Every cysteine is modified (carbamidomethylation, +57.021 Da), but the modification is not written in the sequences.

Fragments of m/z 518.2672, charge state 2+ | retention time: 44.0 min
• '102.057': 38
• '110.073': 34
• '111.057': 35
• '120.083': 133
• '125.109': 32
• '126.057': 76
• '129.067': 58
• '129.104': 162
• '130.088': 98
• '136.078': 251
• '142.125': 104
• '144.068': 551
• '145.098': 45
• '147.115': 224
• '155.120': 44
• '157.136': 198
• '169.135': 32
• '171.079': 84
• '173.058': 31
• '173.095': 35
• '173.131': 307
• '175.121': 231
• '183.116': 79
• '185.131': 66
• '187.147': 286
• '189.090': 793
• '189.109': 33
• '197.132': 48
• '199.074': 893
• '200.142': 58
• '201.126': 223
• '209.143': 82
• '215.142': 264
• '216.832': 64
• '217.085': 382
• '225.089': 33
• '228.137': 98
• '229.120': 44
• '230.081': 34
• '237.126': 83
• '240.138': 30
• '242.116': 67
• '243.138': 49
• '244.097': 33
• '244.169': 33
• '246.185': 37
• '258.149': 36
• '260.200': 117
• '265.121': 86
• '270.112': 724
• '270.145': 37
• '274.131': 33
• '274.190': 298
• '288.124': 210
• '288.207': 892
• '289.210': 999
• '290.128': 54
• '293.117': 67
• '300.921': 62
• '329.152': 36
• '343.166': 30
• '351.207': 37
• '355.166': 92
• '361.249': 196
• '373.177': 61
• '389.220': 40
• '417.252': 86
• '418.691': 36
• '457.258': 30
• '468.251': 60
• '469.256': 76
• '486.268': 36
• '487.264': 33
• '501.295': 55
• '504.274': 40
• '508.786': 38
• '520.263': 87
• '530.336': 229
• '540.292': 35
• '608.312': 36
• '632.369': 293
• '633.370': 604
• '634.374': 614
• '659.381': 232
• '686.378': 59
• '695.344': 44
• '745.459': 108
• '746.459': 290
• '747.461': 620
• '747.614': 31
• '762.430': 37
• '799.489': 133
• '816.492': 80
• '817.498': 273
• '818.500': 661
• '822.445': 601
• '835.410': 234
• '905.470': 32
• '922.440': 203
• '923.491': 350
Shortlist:
1) LSSDLMDVR | 90%
Mods: none
Elemental formula: C42H74N12O16S
Theoretical neutral mass: 1034.5066 Da
Precursor error: +12.7 ppm
Bonds covered: 6 of 8
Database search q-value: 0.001
Protein: FadR/GntR family transcriptional regulator (RAK27_02880, A0AAW9JSP5)
Protein positions: 97-105
Observed mass: 1034.520 Da
Residues the ladder does not order: S3-L5
Ion assignments:
a2+ 173.131
y2+ 274.190
y7+ 835.410
y1+ 175.121
b2+ 201.126
y8+ 922.440
y4+ 520.263
b2-H2O+ 183.116
y3+ 389.220
b3-H2O+ 270.145
Likely interfering peptide: DTAIDGVTIK [z=2] - y1+ 147.115, b2+ 217.085, y2+ 260.200, b3+ 288.124, y3+ 361.249, y6+ 632.369, y7+ 745.459, y8+ 816.492

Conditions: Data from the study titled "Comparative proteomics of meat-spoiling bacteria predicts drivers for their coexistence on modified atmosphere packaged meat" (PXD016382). Conditions of this sample: material: bacterial cells; medium: meat simulation medium; time: exponential growth phase. The proteins underwent trypsin digestion. Spectra from Q Exactive HF-X, fragmentation method HCD.